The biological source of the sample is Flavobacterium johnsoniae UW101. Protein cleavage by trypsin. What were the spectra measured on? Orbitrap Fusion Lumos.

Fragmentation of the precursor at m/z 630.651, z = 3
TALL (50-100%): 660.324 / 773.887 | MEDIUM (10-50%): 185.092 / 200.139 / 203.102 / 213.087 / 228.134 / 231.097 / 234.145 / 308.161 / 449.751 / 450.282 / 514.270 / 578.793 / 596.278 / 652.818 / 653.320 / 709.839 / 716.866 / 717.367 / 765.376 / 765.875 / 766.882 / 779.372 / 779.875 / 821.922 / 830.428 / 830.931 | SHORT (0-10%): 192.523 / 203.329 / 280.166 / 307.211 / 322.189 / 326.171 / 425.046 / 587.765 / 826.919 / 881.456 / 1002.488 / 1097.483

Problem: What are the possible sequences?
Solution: ETINIYEERYEFRK (99%)

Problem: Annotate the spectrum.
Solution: 200.139 int(IN-CO) | 203.102 a2 | 213.087 b2-H2O | 228.134 int(IN) | 231.097 b2 | 326.171 b3-H2O | 449.751 y6^2+ | 450.282 y3 | 514.270 y7^2+ | 578.793 y8^2+ | 660.324 y9^2+ | 716.866 y10^2+ | 717.367 y10^2+ isotope | 765.376 y11-NH3^2+ | 765.875 y11-NH3^2+ isotope | 773.887 y11^2+ | 821.922 y12-NH3^2+ | 830.428 y12^2+ | 830.931 y12^2+ isotope | 881.456 y6-NH3